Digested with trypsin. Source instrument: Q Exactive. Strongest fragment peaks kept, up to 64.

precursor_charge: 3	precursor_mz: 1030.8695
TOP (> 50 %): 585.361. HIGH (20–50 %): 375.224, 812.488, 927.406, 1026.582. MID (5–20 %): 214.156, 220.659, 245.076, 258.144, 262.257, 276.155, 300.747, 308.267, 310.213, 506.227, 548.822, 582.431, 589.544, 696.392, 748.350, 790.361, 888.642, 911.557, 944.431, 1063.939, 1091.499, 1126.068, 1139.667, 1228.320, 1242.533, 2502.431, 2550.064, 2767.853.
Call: QIASSEDNVFISVGFDELLDVVQPIVEK
Posterior probability: 90%
Modifications: none
Mass error: +1.9 ppm
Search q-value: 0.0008
Neutral mass: 3089.587 Da
Order taken from the database: Q1-V9, I11-L18, V22-Q23, P24-I25, E27-K28
Assignments:
- 276.155: y2
- 375.224: y3
- 585.361: y5
- 812.488: y7
- 911.557: y8
- 1026.582: y9
- 1139.667: y10
- 944.431: b9
- 1091.499: b10
- 258.144: y2-18
- 696.392: y6-17
- 927.406: b9-17
- 214.156: a2
- 245.076: int ED
- 310.213: int PIV